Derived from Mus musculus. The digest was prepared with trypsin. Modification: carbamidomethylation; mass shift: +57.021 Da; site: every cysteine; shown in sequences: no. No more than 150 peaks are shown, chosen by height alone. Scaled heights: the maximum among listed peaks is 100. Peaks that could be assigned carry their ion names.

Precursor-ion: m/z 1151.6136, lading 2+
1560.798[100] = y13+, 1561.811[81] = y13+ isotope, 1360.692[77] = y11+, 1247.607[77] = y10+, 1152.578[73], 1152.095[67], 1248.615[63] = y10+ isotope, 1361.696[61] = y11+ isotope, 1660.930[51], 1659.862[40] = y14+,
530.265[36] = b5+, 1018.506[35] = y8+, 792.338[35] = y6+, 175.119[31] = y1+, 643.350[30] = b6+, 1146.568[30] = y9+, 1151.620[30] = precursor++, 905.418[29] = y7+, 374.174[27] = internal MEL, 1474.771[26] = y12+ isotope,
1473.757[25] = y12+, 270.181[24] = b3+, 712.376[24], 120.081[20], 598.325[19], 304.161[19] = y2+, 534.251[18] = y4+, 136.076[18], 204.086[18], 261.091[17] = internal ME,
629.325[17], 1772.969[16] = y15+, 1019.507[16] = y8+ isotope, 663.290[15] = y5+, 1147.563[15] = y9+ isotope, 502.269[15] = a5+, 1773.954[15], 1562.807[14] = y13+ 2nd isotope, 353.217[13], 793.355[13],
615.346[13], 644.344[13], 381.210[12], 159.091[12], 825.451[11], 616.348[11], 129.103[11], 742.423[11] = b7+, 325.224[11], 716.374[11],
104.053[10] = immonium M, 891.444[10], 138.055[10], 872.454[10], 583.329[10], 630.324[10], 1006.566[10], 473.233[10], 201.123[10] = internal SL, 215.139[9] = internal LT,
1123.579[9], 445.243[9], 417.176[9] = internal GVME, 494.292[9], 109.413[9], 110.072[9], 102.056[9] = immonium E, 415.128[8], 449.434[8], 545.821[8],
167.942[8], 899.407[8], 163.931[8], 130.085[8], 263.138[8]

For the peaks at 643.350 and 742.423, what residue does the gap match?
It works out to 99.073, which fits valine (V) (residue mass 99.068).

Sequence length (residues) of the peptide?
It has 20 residues.

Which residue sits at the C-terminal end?
Arginine [R].

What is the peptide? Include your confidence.
LGVMELVSLLTQIIEETEER
Conf.: near certain, 99%

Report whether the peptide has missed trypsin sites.
Count: 0.